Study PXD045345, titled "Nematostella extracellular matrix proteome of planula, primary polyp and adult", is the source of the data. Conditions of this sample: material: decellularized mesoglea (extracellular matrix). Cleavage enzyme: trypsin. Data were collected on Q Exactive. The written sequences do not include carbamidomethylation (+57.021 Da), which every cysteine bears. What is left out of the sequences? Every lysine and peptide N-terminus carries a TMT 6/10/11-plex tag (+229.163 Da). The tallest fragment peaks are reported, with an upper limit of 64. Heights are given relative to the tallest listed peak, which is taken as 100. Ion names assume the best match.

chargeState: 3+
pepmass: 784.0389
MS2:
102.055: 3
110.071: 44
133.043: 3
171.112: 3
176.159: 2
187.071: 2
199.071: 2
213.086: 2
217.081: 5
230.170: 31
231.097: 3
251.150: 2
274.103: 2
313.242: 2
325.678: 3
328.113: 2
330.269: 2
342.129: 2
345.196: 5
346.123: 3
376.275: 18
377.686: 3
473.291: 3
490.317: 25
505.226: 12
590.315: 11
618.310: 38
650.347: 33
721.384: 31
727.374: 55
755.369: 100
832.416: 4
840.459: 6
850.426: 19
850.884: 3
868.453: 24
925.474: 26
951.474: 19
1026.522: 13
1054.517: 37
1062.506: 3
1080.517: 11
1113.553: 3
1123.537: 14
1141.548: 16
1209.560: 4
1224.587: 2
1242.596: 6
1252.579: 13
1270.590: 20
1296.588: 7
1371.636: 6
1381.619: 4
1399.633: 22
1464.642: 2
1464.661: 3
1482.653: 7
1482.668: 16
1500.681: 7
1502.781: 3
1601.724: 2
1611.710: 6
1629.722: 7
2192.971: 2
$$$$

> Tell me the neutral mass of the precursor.
2349.095 Da, calculated as (m/z − 1.00728) × 3.

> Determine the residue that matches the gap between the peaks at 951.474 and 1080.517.
A difference of 129.043 is observed; it matches glutamate (E), residue mass 129.043.

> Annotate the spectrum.
- 376.28: y1
- 490.32: y2
- 650.35: y3
- 325.68: y3^2
- 721.38: y4
- 850.43: y5
- 951.47: y6
- 1080.52: y7
- 1209.56: y8
- 1296.59: y9
- 1482.65: y11
- 345.20: b1
- 505.23: b2
- 618.31: b3
- 755.37: b4
- 868.45: b5
- 925.47: b6
- 1054.52: b7
- 1141.55: b8
- 1270.59: b9
- 1399.63: b10
- 1500.68: b11
- 1629.72: b12
- 850.88: b13^2
- 473.29: y2-NH3
- 832.42: y5-H2O
- 1062.51: y7-H2O
- 1464.64: y11-H2O
- 1123.54: b8-H2O
- 1252.58: b9-H2O
- 1381.62: b10-H2O
- 1482.67: b11-H2O
- 1611.71: b12-H2O
- 590.32: a3
- 727.37: a4
- 840.46: a5
- 1026.52: a7
- 1113.55: a8
- 1242.60: a9
- 1371.64: a10
- 1601.72: a12
- 171.11: internal-LG
- 187.07: internal-GE
- 199.07: internal-ES-H2O
- 213.09: internal-ET-H2O
- 217.08: internal-ES
- 231.10: internal-ET
- 251.15: internal-LH
- 274.10: internal-GES
- 328.11: internal-ESE-H2O
- 346.12: internal-ESE
- 102.06: imm(E)
- 110.07: imm(H)
- 133.04: imm(C(cam))
- 230.17: whole tag

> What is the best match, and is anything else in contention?
DCLHLGESEETEACNK [almost certain, 99%]